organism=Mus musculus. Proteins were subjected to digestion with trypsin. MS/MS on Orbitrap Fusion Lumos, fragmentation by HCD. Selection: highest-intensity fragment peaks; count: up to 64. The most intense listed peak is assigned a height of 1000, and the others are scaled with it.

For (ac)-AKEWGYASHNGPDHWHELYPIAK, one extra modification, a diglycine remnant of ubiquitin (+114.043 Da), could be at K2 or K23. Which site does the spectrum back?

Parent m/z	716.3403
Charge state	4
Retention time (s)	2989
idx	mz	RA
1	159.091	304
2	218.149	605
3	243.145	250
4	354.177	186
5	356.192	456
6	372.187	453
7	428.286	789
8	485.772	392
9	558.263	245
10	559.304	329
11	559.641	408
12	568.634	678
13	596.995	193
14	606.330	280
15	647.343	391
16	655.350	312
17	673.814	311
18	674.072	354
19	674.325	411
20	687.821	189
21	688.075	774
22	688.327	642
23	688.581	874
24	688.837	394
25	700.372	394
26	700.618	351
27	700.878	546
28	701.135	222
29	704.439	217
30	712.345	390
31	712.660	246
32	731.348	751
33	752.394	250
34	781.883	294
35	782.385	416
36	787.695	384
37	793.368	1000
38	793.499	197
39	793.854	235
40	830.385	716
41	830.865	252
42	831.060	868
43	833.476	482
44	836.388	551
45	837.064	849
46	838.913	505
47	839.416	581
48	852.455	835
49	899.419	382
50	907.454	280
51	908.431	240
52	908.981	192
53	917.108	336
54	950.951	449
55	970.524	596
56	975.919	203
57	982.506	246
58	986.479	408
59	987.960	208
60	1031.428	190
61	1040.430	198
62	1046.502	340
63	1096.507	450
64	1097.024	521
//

Localized to K2: (ac)-AK(gg)EWGYASHNGPDHWHELYPIAK. Fits K2, not K23: y4+ at 428.286, y19+++ at 731.348 and y20+++ at 793.368.

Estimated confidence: 99%
Identified fragments: y20+++ 793.368 | y22++++ M+2 688.581 | y4+ 428.286 | y22++++ 688.075 | y19+++ 731.348 | y14-NH3++ 830.385 | y22++++ M+1 688.327 | y2+ 218.149 | y8+ 970.524 | y14++ M+1 839.416 | y21+++ 836.388 | y14++ 838.913 | y7+ 833.476 | b2+ 356.192 | y19++ 1096.507 | y16++ 950.951 | y13++ M+1 782.385 | y17++ 986.479 | y22++++ M+3 688.837 | y8++ 485.772 | y10++ 647.343 | y18+++ 712.345 | y22+++ 917.108 | imm W 159.091 | y13++ 781.883 | y15++ 907.454 | int(K(gg)EW) 558.263 | y6+ 704.439